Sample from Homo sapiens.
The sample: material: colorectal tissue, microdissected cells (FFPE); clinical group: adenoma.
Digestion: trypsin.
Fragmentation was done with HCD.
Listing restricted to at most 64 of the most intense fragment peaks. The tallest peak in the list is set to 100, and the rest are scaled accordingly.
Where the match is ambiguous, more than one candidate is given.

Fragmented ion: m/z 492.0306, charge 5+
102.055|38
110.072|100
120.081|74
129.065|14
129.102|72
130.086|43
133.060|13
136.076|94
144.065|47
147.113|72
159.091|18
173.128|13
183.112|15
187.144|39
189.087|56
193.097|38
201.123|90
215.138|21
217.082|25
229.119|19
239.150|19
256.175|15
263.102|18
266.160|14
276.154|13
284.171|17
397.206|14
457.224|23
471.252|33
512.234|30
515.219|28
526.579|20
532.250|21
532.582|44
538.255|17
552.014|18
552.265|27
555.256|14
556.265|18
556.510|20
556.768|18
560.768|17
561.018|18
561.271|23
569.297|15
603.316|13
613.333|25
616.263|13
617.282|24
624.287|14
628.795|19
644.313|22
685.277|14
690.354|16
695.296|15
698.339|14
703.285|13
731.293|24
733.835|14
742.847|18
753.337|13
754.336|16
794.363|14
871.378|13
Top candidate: DTERNDIQDLHEYHSGYVHK (confidence 99%)
Modifications: none | Calculated monoisotopic mass: 2455.1153 Da | Matched intensity: 41% | From protein: Probable helicase senataxin (SETX, Q7Z333) | Measured neutral mass: 2455.117 Da | Order not shown by the fragments: D1-T2, E3-N5, H11-E12, Y13-H14, G16-V18
Annotated peaks: 102.06 is E immonium | 110.07 is H immonium | 129.10 is y1-H2O | 130.09 is y1-NH3 | 136.08 is Y immonium | 147.11 is y1 | 189.09 is a2 | 217.08 is b2 | 266.16 is y2-H2O | 284.17 is y2 | 457.22 is y11+++ | 515.22 is ERND internal | 538.26 is y13+++ | 603.32 is y5 | 616.26 is b5 | 628.80 is y10++ | 690.35 is y6 | 731.29 is b6 | 733.84 is b12++ | 742.85 is y12++